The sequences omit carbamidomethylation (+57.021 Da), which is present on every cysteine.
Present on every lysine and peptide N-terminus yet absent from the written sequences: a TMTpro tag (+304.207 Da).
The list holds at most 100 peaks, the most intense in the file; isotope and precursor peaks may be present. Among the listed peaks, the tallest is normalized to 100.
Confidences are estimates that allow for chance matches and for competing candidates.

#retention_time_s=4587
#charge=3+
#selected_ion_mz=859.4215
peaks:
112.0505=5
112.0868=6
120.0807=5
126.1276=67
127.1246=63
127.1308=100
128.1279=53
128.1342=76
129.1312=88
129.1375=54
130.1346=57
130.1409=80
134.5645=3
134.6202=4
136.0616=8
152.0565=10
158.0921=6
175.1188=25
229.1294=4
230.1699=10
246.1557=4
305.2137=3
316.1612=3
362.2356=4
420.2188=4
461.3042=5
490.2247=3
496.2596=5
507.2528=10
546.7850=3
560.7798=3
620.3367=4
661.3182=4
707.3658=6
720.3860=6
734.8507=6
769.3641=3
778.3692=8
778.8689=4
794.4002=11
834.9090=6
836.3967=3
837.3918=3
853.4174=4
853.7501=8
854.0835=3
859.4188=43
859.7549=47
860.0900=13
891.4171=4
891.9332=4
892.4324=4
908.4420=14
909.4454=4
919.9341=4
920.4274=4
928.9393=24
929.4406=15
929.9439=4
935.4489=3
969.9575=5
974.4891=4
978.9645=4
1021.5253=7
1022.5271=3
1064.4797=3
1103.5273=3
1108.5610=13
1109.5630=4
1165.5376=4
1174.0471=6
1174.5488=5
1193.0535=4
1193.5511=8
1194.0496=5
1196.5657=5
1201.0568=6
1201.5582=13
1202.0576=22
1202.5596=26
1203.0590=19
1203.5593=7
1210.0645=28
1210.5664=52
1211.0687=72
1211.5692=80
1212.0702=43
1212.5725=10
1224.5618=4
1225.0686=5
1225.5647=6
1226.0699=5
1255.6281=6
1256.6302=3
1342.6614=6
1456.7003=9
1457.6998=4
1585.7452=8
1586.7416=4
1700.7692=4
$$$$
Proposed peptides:
1. GVSGDRDENSFSLNSSISSSAR - 99%
Mods: only the fixed ones | Chemical formula: C98[13C]7H171N31[15N]2O42 | Error: -0.3 ppm | Intensity explained: 70% | Bond coverage: 18 of 21 | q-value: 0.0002 | Species: Homo sapiens | Neutral mass: 2575.243 Da | Order taken from the database: S3-D5
Assigned peaks: 112.0868 immonium R-NH3 | 120.0807 immonium F | 126.1276 reporter | 127.1246 reporter | 127.1308 reporter | 128.1279 reporter | 128.1342 reporter | 129.1312 reporter | 129.1375 reporter | 130.1346 reporter | 130.1409 reporter | 158.0921 y1-NH3 | 175.1188 y1 | 229.1294 y2-NH3 | 246.1557 y2 | 305.2137 intact tag | 316.1612 y3-NH3 | 362.2356 b1 | 420.2188 y4 | 461.3042 b2 | 490.2247 y5-NH3 | 496.2596 b7^2+ | 507.2528 y5 | 560.7798 b8^2+ | 620.3367 y6 | 661.3182 b10^2+ | 707.3658 y7 | 720.3860 b5 | 734.8507 b11^2+ | 769.3641 b12-H2O^2+ | 778.3692 b12^2+ | 778.8689 b12^2+ isotope | 794.4002 y8 | 834.9090 b13^2+ | 853.4174 precursor-H2O^3+ | 853.7501 precursor-NH3^3+ | 854.0835 precursor-NH3^3+ isotope | 859.4188 precursor^3+ | 859.7549 precursor^3+ isotope | 860.0900 precursor^3+ 2nd isotope | 891.4171 y9-NH3 | 891.9332 b14^2+ | 892.4324 b14^2+ isotope | 908.4420 y9 | 909.4454 y9 isotope | 919.9341 y17-H2O^2+ | 928.9393 y17^2+ | 929.4406 y17^2+ isotope | 929.9439 y17^2+ 2nd isotope | 935.4489 b15^2+ | 969.9575 b16-H2O^2+ | 974.4891 b7-NH3 | 978.9645 b16^2+ | 1021.5253 y10 | 1022.5271 y10 isotope | 1103.5273 b8-NH3 | 1108.5610 y11 | 1109.5630 y11 isotope | 1193.0535 b21-NH3^2+ | 1193.5511 b21-NH3^2+ isotope | 1194.0496 b21-NH3^2+ 2nd isotope | 1255.6281 y12 | 1256.6302 y12 isotope | 1342.6614 y13 | 1456.7003 y14 | 1457.6998 y14 isotope | 1585.7452 y15 | 1586.7416 y15 isotope | 1700.7692 y16

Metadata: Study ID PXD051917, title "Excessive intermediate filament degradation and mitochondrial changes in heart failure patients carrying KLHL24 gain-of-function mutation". Sample origin: Homo sapiens. Protease used: trypsin. Measured on Orbitrap Exploris 480 (HCD).